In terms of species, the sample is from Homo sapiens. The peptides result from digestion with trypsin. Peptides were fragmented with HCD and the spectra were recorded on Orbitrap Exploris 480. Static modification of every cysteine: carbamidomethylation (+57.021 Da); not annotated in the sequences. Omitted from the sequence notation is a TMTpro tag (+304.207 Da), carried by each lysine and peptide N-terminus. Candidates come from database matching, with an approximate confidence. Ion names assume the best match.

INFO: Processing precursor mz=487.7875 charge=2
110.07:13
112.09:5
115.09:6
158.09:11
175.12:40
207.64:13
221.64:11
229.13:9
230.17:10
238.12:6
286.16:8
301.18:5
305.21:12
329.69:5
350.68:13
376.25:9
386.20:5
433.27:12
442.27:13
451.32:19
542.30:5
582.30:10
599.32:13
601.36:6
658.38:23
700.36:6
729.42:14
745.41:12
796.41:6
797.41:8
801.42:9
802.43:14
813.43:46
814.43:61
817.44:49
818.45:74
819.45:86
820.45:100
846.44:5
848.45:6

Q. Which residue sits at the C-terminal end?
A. Arginine [R].

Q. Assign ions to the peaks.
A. 175.12 -> y1; 542.30 -> y6; 599.32 -> y7; 376.25 -> b1; 433.27 -> b2; 601.36 -> b4; 658.38 -> b5; 729.42 -> b6; 158.09 -> y1-NH3; 229.13 -> y2-NH3; 582.30 -> y7-NH3; 112.09 -> immonium R-NH3; 305.21 -> intact tag

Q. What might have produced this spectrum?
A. AGPAGAAR, probability 0.99

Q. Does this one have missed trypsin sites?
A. There are none.

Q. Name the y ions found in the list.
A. y1, y6 and y7.